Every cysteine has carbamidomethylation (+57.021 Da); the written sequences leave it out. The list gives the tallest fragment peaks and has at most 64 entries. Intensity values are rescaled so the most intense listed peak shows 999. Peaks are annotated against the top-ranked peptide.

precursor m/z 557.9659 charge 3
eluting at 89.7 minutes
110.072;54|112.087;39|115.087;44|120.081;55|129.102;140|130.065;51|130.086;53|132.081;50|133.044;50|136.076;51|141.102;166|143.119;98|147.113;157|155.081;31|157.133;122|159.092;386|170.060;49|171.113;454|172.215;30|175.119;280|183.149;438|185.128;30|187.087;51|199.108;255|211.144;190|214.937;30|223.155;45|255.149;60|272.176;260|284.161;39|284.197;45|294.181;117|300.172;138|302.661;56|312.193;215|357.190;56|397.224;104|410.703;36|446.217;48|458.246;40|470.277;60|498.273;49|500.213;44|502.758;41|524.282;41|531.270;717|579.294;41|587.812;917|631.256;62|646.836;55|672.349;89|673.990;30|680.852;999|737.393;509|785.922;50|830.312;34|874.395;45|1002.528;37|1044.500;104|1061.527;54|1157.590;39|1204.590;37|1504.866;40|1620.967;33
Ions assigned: imm. R-NH3 112.087, internal-LA-CO 157.133, imm. W 159.092, a2 171.113, y1 175.119, internal-PL-CO 183.149, internal-LA 185.128, b2 199.108, internal-PL 211.144, internal-LW-CO 272.176, a3 284.197, b3-H2O 294.181, internal-LW 300.172, y5^2 302.661, b3 312.193, internal-WIG 357.190, internal-PLW 397.224, y7^2 410.703, y8^2 446.217, y4-NH3 458.246, a4 470.277, b4 498.273, y9^2 502.758, y14^3 524.282, y10^2 531.270, y11-NH3^2 579.294, y11^2 587.812, y12^2 680.852, y13^2 737.393, y14^2 785.922, y8-NH3 874.395, y10-NH3 1044.500, y10 1061.527, y11-NH3 1157.590
Best candidate: TPLWIGLASEEGSRR - 0.99
Modifications: none | Elemental formula: C73H118N22O23 | Calculated mass: 1670.8740 Da | Precursor mass error: +1.1 ppm | Share of listed intensity explained: 80% | Cleavages seen: 10 of 14 | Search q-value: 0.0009 | Source protein: C-type mannose receptor 2 (Mrc2, Q64449) | Residues: 1180-1194 | Precursor neutral mass: 1670.876 Da | Order not fixed by the main ion series: S9-E10, E11-R14

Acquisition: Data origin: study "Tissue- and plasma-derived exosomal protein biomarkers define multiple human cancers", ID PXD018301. The study covers Homo sapiens and Mus musculus. Recorded for this sample: material: exosomes from cell culture supernatant; extract: sequential ultracentrifugation, tryptic digest. The digest was prepared with trypsin. The spectra were recorded with HCD fragmentation.